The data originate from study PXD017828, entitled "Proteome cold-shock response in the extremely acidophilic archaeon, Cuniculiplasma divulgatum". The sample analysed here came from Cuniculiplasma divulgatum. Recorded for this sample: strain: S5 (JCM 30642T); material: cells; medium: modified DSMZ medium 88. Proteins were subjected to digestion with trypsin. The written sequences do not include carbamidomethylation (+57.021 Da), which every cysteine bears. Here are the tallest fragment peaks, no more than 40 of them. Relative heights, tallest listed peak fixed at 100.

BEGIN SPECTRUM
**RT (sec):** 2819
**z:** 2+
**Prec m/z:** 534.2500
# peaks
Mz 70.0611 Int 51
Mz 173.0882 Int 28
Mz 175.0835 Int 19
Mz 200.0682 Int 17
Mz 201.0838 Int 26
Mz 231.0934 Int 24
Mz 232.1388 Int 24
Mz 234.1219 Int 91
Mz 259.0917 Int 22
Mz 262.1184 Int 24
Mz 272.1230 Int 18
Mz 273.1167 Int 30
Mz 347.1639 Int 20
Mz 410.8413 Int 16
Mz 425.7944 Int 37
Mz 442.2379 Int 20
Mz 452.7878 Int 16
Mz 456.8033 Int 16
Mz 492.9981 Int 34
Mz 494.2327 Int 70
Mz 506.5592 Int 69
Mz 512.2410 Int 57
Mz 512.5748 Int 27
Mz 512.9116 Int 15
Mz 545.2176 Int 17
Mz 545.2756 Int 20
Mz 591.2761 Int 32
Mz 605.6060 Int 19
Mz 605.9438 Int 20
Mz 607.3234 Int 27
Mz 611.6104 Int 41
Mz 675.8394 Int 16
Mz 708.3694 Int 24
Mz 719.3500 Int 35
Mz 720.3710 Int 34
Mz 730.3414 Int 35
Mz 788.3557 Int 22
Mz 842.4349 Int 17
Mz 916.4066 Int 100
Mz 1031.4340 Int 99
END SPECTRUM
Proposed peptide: EETTLFDGR
Conf.: very high, 99%
Lower-ranked matches: none
Modifications: none | Precursor mass error: -7.2 ppm | Matched intensity: 16% | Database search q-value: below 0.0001 | Measured neutral mass: 1066.485 Da
Labelled peaks: {"a2": 231.09, "y2": 232.14, "b2": 259.09, "y3": 347.16, "y4": 494.23, "y5": 607.32, "y6": 708.37}